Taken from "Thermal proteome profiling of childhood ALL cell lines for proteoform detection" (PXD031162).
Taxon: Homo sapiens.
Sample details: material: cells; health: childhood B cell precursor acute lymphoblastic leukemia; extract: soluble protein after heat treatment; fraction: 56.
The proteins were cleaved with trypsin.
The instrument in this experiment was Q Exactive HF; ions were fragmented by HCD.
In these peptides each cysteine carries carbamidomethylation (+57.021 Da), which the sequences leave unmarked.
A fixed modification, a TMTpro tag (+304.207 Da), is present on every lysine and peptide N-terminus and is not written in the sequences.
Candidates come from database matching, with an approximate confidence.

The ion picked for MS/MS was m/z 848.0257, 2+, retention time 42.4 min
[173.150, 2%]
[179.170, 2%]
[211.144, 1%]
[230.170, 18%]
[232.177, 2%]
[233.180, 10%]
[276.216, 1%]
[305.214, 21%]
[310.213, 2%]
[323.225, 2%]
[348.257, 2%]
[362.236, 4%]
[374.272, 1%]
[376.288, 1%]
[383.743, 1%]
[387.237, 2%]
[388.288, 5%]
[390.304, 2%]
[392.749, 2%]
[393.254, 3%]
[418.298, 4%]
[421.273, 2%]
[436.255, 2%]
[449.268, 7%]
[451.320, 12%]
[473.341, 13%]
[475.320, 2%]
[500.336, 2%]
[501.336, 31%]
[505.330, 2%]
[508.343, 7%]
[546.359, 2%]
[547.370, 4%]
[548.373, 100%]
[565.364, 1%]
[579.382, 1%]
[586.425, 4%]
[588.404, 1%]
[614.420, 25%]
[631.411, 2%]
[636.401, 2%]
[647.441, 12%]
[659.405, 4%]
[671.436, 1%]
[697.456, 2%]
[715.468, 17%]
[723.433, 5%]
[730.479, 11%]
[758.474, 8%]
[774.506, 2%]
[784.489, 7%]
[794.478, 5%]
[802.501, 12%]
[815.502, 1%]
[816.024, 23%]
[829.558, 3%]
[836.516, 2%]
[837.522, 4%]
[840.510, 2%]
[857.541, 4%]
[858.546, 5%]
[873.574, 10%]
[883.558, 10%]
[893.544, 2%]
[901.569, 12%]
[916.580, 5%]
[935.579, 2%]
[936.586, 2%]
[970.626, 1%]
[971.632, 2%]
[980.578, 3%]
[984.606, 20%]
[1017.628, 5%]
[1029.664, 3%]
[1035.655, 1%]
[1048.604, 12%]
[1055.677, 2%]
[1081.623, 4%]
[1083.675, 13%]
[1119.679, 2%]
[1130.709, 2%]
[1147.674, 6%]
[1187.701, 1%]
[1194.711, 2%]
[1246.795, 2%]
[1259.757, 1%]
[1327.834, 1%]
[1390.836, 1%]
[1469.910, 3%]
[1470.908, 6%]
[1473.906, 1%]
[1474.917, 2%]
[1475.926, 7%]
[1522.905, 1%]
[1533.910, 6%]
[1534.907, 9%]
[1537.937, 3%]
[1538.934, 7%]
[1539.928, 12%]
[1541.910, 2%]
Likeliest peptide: PVLTSVM[+15.9949]VPK
Reliability: confident
Lower-ranked matches: nothing close
Modifications: oxidation on M7; Theoretical neutral mass: 1694.0298 Da; Precursor error: +4.2 ppm; Explained intensity: 65%; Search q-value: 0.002
Marked peaks:
ion	m/z
y1	451.320
y2	548.373
y3	647.441
y4	794.478
y5	893.544
y6	980.578
y7	1081.623
y8	1194.711
b2	501.336
b3	614.420
b4	715.468
b5	802.501
b6	901.569
b7	1048.604
b8	1147.674
y4-CH4SO	730.479
y6-CH4SO	916.580
y7-CH4SO	1017.628
y8-CH4SO	1130.709
b4-H2O	697.456
b5-H2O	784.489
b6-H2O	883.558
b7-CH4SO	984.606
b8-CH4SO	1083.675
a1	374.272
a2	473.341
a3	586.425
a5	774.506
a6	873.574
a8	1119.679
p-CH4SO^2+	816.024
whole tag	305.214